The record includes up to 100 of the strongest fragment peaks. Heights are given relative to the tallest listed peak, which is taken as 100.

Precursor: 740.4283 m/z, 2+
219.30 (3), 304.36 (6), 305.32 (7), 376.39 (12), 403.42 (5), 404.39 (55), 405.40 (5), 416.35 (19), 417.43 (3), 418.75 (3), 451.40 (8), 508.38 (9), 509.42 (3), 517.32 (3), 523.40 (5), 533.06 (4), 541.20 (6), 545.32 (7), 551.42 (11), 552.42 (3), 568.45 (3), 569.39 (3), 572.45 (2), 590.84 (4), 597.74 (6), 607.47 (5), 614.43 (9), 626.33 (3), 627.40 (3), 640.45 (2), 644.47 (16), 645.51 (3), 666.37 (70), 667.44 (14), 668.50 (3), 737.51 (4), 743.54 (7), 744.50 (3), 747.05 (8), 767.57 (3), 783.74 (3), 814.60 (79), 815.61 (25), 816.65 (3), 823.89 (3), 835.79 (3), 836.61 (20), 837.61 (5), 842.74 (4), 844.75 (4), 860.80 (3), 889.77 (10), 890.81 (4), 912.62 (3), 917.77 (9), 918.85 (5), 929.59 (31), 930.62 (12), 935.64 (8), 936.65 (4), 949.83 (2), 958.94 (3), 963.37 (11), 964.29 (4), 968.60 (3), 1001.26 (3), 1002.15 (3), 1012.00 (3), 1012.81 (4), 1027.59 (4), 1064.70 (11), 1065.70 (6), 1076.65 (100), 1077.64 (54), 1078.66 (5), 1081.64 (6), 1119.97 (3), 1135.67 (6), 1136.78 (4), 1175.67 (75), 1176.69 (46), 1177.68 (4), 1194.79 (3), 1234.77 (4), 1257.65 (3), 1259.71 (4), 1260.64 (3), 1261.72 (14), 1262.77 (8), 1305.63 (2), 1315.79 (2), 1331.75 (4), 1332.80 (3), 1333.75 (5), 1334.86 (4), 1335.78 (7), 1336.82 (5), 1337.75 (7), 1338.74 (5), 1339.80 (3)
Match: (itraq8)-VFDAVVEAVAR, 99%
PTMs: an iTRAQ 8-plex tag on the N-terminus; Molecular formula: C60[13C]7H110N17[15N]O19; Calculated mass: 1478.8400 Da; Error: +1.4 ppm; Bonds covered: 9 of 10; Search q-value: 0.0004; Observed mass: 1478.842 Da; Order not shown by the fragments: A10-R11
Matched peaks: 416.35 y4, 545.32 y5, 644.47 y6, 743.54 y7, 814.60 y8, 929.59 y9, 1076.65 y10, 404.39 b1, 551.42 b2, 666.37 b3, 737.51 b4, 836.61 b5, 935.64 b6, 1064.70 b7, 1135.67 b8, 1234.77 b9, 912.62 y9-NH3, 917.77 b6-H2O, 376.39 a1, 523.40 a2, 405.40 b1 iso1, 417.43 y4 iso1, 552.42 b2 iso1, 645.51 y6 iso1, 667.44 b3 iso1, 744.50 y7 iso1, 815.61 y8 iso1, 837.61 b5 iso1, 918.85 b6-H2O iso1, 930.62 y9 iso1, 936.65 b6 iso1, 1065.70 b7 iso1, 1077.64 y10 iso1, 1136.78 b8 iso1

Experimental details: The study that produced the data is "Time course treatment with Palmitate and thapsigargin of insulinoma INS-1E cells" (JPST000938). organism=Rattus rattus. Conditions of this sample: material: INS-1E insulinoma cells; strain: INS-1E. Peptides were generated by digestion with trypsin. The fragmentation method was CID, and the measurements were made on LTQ Orbitrap Velos. Fragment masses are of low resolution, good to about 0.5 m/z.